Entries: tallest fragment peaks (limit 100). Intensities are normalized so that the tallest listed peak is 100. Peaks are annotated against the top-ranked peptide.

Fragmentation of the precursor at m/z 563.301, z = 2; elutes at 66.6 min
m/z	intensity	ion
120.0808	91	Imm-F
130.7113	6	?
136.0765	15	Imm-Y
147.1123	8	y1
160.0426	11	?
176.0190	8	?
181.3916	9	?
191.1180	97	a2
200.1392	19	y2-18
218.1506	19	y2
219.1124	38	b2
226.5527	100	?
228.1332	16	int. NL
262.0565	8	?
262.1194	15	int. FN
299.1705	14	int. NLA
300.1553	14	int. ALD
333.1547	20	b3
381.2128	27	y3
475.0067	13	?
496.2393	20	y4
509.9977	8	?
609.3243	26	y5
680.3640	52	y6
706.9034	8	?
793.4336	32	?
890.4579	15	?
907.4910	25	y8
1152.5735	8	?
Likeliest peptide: AFNLALDYAK
Confidence: 0.99
Mods: none
Calculated mass: 1124.5866 Da
Matched intensity: 69%
Bond coverage: 8 of 9
Protein match: Phosphoglucomutase (SAMN02745226_01092, A0A1M7SMK2)
Protein positions: 282-291
Order not fixed by the main ion series: A1-F2

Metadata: The sample was taken from Fervidobacterium gondwanense DSM 13020. Sample details: strain: DSM 13020; genome: CP126501. Protease: trypsin. MS used: Orbitrap Exploris 480.